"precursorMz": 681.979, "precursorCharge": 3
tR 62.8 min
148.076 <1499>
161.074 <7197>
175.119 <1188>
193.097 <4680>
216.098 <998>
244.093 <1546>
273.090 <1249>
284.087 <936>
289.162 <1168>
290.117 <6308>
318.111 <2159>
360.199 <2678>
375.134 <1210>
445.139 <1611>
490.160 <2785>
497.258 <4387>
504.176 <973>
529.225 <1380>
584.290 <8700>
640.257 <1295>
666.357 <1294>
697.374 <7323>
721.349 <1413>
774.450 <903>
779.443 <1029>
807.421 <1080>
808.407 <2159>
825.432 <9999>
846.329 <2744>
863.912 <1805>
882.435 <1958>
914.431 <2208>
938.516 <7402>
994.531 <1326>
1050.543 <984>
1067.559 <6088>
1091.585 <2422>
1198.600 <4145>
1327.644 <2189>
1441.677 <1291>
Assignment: (cam)-MEGDLNEMEIQLSHANR
Estimated confidence: 0.55
Other candidates: M(cam)EGDLNEMEIQLSHANR 0.15; ME(cam)GDLNEMEIQLSHANR 0.05
Localization is not certain.
Measured neutral mass: 2042.915 Da
Annotated peaks for the leading candidate:
825.432,y7
584.290,y5
938.516,y8
697.374,y6
161.074,a1
290.117,a2
1067.559,y9
497.258,y4
1198.600,y10
490.160,b4
846.329,b7
360.199,y3
1327.644,y11
318.111,b2
808.407,y7-NH3
863.912,y15^2
244.093,internal-NE
721.349,y12^2
1441.677,y12
375.134,b3
175.119,y1
289.162,y2
807.421,y7-H2O
216.098,internal-NE-CO
504.176,internal-NEME

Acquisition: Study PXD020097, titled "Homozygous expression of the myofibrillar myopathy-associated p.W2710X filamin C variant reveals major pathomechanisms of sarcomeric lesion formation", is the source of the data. The biological material was derived from Mus musculus. Sample conditions: material: soleus muscle fiber sarcoplasm, laser-microdissected; extract: tryptic digest. Peptides were produced with trypsin as the protease. Spectra were acquired on Q Exactive.